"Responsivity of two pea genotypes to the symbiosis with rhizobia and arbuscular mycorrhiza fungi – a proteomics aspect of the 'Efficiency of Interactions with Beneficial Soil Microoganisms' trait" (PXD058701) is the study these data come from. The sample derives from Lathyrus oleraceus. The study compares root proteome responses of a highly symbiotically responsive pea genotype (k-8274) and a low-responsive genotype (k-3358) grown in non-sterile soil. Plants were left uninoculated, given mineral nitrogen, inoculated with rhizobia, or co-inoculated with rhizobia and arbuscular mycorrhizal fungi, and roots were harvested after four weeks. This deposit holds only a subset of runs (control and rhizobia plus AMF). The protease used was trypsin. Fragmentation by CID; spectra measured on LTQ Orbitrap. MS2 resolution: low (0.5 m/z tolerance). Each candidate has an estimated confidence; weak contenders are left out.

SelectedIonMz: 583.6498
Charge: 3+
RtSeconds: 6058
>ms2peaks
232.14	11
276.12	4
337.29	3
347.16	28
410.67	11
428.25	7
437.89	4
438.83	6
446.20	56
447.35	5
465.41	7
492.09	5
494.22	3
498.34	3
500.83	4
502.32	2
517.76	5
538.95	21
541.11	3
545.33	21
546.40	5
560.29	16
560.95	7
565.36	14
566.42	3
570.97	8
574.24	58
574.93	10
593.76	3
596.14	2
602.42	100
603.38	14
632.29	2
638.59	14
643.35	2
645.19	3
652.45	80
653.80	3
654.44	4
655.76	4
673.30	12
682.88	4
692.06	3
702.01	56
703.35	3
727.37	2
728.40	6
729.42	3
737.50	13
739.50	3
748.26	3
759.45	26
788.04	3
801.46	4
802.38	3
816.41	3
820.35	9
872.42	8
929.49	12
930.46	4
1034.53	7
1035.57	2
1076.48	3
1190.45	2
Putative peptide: AGFPSDKLIFAGVVDGR
How sure: confident, 99%
PTMs: none
Formula: C80H125N21O23
Error: +1.1 ppm
Intensity explained: 80%
Bond coverage: 12 of 16
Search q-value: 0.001
Order not shown by the fragments: G2-F3, P4-K7
Peak assignments: [(232.14, "y2+"), (347.16, "y3+"), (446.20, "y4+"), (545.33, "y5+"), (602.42, "y6+"), (673.30, "y7+"), (820.35, "y8+"), (410.67, "y8++"), (737.50, "y14++"), (560.29, "y16+++"), (276.12, "b3+"), (703.35, "b7+"), (816.41, "b8+"), (929.49, "b9+"), (465.41, "b9++"), (1076.48, "b10+"), (538.95, "b10++"), (574.24, "b11++"), (652.45, "b13++"), (702.01, "b14++"), (759.45, "b15++"), (788.04, "b16++"), (428.25, "y4-H2O+"), (565.36, "b11-H2O++"), (447.35, "y4+ 13C"), (546.40, "y5+ 13C"), (603.38, "y6+ 13C"), (930.46, "b9+ 13C")]